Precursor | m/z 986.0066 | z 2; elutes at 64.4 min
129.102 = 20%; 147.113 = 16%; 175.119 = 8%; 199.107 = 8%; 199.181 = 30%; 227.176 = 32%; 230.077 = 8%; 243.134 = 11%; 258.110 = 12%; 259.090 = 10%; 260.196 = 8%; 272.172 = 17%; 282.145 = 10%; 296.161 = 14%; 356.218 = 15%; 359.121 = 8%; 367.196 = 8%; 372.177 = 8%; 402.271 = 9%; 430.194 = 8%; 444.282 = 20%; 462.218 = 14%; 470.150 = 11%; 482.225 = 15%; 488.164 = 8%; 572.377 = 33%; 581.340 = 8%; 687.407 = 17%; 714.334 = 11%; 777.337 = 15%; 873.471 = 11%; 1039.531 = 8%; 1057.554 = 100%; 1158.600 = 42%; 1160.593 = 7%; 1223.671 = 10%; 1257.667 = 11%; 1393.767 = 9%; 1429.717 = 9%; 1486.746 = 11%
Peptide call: PTTYDGLESIAEIHPSIK
Assignment confidence: 0.90
Also possible: none
Modified residues: none
Chemical formula: C88H139N21O30
Precursor error: -0.5 ppm
Share of listed intensity explained: 17%
Bonds covered: 7 of 17
Observed mass: 1969.999 Da
Specificity: one end was not made by the enzyme
What each peak is: 147.113 y1+ | 260.196 y2+ | 444.282 y4+ | 581.340 y5+ | 1223.671 y11+ | 1393.767 y13+ | 199.107 b2+ | 129.102 y1-H2O+ | 282.145 b3-H2O+

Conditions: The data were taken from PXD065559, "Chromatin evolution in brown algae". Conditions of this sample: organism: Undaria pinnatifida; medium: Provasoli enriched seawater; extract: acid-extracted histones, in-gel trypsin digest; method: Orbitrap Astral, data-dependent acquisition. The peptides come from proteins digested with trypsin. Ions fragmented via HCD.